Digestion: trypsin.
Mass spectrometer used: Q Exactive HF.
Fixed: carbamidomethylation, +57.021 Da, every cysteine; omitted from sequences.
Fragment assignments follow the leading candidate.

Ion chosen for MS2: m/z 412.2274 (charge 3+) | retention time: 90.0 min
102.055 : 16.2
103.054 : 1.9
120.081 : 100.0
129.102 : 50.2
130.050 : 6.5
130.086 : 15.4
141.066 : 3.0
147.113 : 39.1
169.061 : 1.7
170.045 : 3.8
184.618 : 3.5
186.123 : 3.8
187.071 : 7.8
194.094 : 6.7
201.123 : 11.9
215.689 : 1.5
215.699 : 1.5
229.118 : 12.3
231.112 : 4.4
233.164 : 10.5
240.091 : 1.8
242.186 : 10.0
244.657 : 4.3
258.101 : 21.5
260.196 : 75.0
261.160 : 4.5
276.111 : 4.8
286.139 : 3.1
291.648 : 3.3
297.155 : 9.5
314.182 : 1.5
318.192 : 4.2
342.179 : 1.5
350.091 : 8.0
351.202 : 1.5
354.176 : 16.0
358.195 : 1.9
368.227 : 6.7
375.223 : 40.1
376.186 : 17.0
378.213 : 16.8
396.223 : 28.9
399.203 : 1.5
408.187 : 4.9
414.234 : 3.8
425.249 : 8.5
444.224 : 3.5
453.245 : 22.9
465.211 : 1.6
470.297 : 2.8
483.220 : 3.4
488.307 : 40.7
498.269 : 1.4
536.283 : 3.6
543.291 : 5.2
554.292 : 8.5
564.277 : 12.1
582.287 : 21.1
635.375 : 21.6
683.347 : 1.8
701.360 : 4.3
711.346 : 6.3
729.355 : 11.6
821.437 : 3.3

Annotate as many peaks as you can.
- 147.113: y1+ +K
- 260.196: y2+ +L
- 375.223: y3+ +D
- 488.307: y4+ +L
- 244.657: y4++
- 635.375: y5+ +F
- 318.192: y5++
- 821.437: y7+ +GE
- 187.071: b2+ +EG
- 414.234: b4+ +KV
- 129.102: y1-H2O+
- 130.086: y1-NH3+
- 242.186: y2-H2O+
- 358.195: y3-NH3+
- 470.297: y4-H2O+
- 169.061: b2-H2O+
- 297.155: b3-H2O+
- 396.223: b4-H2O+
- 453.245: b5-H2O+
- 582.287: b6-H2O+
- 291.648: b6-H2O++
- 729.355: b7-H2O+
- 102.055: a1+
- 186.123: int. GK
- 201.123: int. LD-CO
- 229.118: int. LD
- 233.164: int. FL-CO
- 261.160: int. FL
- 286.139: int. VGE
- 376.186: int. FLD
- 120.081: F immonium

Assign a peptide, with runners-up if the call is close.
EGKVGEFLDLK (confidence 0.99)

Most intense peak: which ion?
Assignment for m/z 120.081: F immonium, i.e. the immonium ion of phenylalanine.